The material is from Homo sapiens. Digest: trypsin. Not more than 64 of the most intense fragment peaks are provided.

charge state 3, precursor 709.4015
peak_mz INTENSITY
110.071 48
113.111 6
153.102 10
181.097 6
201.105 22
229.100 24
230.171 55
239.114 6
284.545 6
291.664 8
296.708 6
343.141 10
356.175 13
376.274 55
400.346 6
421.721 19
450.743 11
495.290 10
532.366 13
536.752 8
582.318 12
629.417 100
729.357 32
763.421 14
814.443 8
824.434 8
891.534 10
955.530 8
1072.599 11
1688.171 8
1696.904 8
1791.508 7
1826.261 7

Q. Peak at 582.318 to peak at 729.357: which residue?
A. Between the peaks lies a gap of 147.039, matching methionine (M) with oxidation, for which the residue mass is 147.035.

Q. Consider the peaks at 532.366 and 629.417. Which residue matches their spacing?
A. Gap 97.051: proline (P), residue mass 97.053.

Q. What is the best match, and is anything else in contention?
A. {"[TMT6plex]-QHSM[Oxidation]ILVPMNTPGVK[TMT6plex]": "high, 99%"}

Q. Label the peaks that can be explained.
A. y(4) (629.42) | cleaved tag (230.17) | y(1) (376.27) | imm H (110.07) | b(4) (729.36) | int. PM (229.10) | int. PM-CO (201.11) | b(5)++ (421.72) | b(4)-H2O++ (356.18) | y(3) (532.37) | b(3) (582.32) | y(8) (1072.60) | int. PMN (343.14) | b(2) (495.29) | b(6) (955.53) | b(5)-H2O (824.43) | b(3)++ (291.66)

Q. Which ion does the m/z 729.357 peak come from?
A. The peak at m/z 729.357 comes from b(4), that is, the first 4 residues (QHSM), charge 1+.